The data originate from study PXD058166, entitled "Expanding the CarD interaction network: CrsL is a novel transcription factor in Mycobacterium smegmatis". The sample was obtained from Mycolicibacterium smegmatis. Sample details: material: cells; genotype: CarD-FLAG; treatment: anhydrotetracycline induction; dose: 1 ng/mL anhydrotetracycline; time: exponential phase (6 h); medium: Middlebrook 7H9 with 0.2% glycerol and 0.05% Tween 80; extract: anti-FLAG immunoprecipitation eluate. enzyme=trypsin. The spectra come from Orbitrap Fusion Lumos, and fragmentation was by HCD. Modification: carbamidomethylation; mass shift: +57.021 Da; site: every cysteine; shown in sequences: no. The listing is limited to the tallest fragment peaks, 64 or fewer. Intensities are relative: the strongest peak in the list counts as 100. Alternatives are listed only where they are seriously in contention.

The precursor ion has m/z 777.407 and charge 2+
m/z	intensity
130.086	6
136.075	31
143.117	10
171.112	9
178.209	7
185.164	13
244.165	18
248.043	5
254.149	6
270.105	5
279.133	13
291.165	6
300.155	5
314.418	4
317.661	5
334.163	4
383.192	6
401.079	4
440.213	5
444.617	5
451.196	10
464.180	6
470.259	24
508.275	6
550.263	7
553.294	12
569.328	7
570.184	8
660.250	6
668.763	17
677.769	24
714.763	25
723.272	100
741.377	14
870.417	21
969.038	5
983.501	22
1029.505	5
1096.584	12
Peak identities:
244.17: y2+ +PK
470.26: y4+ +PE
569.33: y5+ +V
741.38: y7+ +GD
870.42: y8+ +E
983.50: y9+ +I
1096.58: y10+ +L
171.11: b2+ +GL
300.16: b3+ +E
130.09: y1-NH3+
440.21: b5-H2O+
553.29: b6-H2O+
143.12: a2+
What it could be:
1. GLEGTLIEGDVPEPK - 99%
Calculated monoisotopic mass: 1552.7985 Da | Share of listed intensity explained: 33% | From protein: RNA polymerase-binding protein RbpA (rbpA, A0QZ11) | Protein positions: 59-73 | Taxon: Mycolicibacterium smegmatis | Precursor neutral mass: 1552.799 Da | Specificity: one end was not made by the enzyme | Order not fixed by the main ion series: G1-L2, G4-T5, G9-D10, P12-E13, P14-K15